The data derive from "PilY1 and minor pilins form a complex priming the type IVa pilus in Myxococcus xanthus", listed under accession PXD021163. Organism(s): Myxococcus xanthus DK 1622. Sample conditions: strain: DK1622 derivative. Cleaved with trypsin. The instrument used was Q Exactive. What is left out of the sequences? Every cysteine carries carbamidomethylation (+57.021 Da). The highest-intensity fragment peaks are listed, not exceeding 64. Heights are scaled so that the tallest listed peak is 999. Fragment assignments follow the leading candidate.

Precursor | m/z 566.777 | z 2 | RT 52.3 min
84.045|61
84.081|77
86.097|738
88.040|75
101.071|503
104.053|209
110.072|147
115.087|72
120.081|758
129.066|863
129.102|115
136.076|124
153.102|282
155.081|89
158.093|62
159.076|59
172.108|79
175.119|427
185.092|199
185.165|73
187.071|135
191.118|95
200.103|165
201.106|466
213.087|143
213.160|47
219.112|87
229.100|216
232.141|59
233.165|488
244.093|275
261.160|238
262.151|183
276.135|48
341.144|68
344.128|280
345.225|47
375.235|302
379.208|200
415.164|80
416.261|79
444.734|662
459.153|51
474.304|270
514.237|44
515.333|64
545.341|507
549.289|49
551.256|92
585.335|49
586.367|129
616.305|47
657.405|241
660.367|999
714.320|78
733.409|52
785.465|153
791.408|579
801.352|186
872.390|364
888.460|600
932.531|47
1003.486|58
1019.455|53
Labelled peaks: 86.10 is imm(L/I); 88.04 is imm(D); 120.08 is imm(F); 136.08 is imm(Y); 158.09 is y1-NH3+; 175.12 is y1+; 233.17 is a2+; 261.16 is b2+; 276.14 is y5++; 379.21 is y3+; 551.26 is y5+; 714.32 is y6+; 801.35 is y7+; 872.39 is y8+; 1019.46 is y9+
Sequences that fit:
1. LFASYGDGFR	98%
PTMs: none; Share of listed intensity explained: 28%; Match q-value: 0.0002; Source protein: TonB-dependent receptor (MXAN_7331, Q1CVX9); Position in protein: 575-584; Species: Myxococcus xanthus; Order not fixed by the main ion series: G6-D7, G8-F9
Likely co-fragmented peptide: GADPMDAVLSR, charge 2, m/z 566.28; its peaks: 129.07 is b2+; 244.09 is b3+; 262.15 is y2+; 341.14 is b4+; 375.24 is y3+; 474.30 is y4+; 545.34 is y5+; 660.37 is y6+; 791.41 is y7+; 888.46 is y8+; 1003.49 is y9+